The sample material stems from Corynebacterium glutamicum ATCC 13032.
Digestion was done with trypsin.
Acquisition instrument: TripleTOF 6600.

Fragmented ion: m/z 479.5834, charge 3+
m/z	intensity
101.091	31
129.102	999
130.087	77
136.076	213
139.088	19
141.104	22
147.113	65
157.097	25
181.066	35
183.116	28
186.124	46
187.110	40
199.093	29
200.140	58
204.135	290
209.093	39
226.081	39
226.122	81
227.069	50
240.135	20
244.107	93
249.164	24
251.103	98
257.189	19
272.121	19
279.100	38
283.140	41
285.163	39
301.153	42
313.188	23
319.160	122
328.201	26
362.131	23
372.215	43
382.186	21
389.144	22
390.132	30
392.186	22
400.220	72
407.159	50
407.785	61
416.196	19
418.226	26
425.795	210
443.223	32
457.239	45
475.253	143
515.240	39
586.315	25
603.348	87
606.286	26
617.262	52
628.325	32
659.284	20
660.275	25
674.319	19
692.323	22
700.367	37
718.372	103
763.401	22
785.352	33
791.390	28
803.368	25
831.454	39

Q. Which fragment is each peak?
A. {"y(1) +K": 147.113, "y(2) +G": 204.135, "y(3) +D": 319.160, "y(4) +V": 418.226, "y(5) +G": 475.253, "y(6) +K": 603.348, "y(7) +D": 718.372, "y(8) +L": 831.454, "b(2) +AK": 200.140, "b(3) +Q": 328.201, "b(4) +D": 443.223, "b(5) +Y": 606.286, "y(1)-H2O": 129.102, "y(1)-NH3": 130.087, "y(2)-H2O": 186.124, "y(2)-NH3": 187.110, "y(3)-H2O": 301.153, "y(4)-H2O": 400.220, "y(5)-H2O": 457.239, "y(6)-NH3": 586.315, "y(7)-H2O": 700.367, "b(2)-NH3": 183.116, "int QDY": 407.159, "Y immonium": 136.076}

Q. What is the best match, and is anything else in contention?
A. AKQDYLDKGVDGK [0.99]

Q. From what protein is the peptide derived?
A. 2-oxoglutarate dehydrogenase E1/E2 component (odhA, Q8NRC3), residues 623 to 635.

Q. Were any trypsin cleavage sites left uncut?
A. 2; cleavage was missed after K2 and K8.

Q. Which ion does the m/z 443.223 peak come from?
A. That peak, m/z 443.223, is b(4): the first 4 residues (AKQD), charge 1+.